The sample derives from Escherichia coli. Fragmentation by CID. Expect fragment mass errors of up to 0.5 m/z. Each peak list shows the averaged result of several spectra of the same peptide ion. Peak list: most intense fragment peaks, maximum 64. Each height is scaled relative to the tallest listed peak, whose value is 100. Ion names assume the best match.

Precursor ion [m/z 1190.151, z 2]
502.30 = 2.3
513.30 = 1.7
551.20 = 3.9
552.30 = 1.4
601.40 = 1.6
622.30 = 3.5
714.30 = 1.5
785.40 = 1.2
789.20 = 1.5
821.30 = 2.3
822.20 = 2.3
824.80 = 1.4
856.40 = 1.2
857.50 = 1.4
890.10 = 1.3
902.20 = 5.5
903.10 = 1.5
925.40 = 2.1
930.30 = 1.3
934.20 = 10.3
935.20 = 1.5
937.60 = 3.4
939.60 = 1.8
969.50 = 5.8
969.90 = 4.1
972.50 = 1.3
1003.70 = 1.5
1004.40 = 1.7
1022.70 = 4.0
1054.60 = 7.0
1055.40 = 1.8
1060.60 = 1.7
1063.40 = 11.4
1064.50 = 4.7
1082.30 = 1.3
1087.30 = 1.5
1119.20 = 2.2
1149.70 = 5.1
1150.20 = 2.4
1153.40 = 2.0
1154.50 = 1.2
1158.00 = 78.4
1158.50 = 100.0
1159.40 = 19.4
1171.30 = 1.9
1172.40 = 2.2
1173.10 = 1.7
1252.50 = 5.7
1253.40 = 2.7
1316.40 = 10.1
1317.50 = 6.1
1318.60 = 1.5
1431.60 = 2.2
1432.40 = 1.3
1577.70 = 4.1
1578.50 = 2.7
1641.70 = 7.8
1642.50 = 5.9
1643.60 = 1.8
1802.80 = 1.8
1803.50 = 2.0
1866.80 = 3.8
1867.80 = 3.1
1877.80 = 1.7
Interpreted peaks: 1063.40 = b11, 934.20 = y17^2, 1316.40 = y12, 1641.70 = y15, 1054.60 = y20^2, 1317.50 = y12 13C, 1642.50 = y15 13C, 969.50 = y18^2, 1064.50 = b11 13C, 1577.70 = b16-NH3, 1866.80 = y17, 1867.80 = y17 13C, 1578.50 = b16-NH3 13C, 821.30 = y15^2, 502.30 = y4, 1431.60 = y13, 1119.20 = y21^2, 1432.40 = y13 13C, 856.40 = y8
Best hit: AAEGIAPKPLDANQM[+15.9949]AALVELLK [0.99]
Protein: Aconitate hydratase B (acnB, P36683)